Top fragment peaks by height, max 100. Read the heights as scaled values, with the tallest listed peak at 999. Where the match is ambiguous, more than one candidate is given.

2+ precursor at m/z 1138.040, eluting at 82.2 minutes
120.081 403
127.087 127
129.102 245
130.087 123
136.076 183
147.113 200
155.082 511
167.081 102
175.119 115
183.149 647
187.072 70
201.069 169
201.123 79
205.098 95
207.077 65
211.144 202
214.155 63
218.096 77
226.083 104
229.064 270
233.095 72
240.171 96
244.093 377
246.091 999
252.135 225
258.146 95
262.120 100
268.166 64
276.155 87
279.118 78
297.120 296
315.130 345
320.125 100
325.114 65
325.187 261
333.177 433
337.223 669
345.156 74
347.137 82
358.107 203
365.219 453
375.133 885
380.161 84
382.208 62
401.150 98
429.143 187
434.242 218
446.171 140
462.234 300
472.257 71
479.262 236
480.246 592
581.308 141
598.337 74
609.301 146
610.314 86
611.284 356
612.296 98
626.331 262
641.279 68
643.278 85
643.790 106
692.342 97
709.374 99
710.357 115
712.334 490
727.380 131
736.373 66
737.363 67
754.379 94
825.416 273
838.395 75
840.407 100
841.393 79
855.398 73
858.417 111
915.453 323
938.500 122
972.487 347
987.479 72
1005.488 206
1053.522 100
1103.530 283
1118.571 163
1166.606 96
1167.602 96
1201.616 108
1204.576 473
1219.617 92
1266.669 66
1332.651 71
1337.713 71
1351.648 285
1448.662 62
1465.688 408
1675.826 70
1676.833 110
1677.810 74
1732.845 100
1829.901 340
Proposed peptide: MNEAPGPINFTMFLTMFGEK
Confidence: very high
PTMs: none | Elemental formula: C103H155N23O29S3 | Calculated monoisotopic mass: 2274.0523 Da | Share of listed intensity explained: 73% | Bonds covered: 17 of 19 | Precursor neutral mass: 2274.065 Da | Cleavage: one end was not made by the enzyme
Peak assignments:
120.081  immonium F
127.087  int. PG-CO
129.102  y1-H2O
130.087  y1-NH3
147.113  y1
155.082  int. PG
183.149  int. PI-CO
187.072  int. GE
205.098  int. FG
211.144  int. PI
218.096  a2
226.083  int. NE-H2O
229.064  b2-NH3
233.095  int. TM
244.093  int. NE
246.091  b2
252.135  int. PGP
258.146  y2-H2O
262.120  int. NF
268.166  int. GPI
276.155  y2
279.118  int. MF
297.120  int. NEA-H2O
315.130  int. NEA
325.187  int. PIN
333.177  y3
347.137  a3
358.107  b3-NH3
365.219  int. PGPI
375.133  b3
380.161  int. FTM
382.208  int. GPIN
429.143  b4-NH3
446.171  b4
462.234  y4-H2O
472.257  int. PINF
479.262  int. PGPIN
480.246  y4
611.284  y5
626.331  int. PGPINF
712.334  y6
825.416  y7
858.417  y15-NH3²⁺
915.453  y16²⁺
972.487  y8
1103.530  y9
1204.576  y10
1351.648  y11
1448.662  y12-NH3
1465.688  y12
1675.826  y14
1676.833  y14 isotope
1732.845  y15
1829.901  y16

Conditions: The sample analysed here came from Homo sapiens. Conditions of this sample: strain: MDA-MB-468; material: cell lysate; extract: anti-Flag immunopurification, on-bead digest. Digest: trypsin. Recorded with HCD fragmentation (instrument: Q Exactive Plus).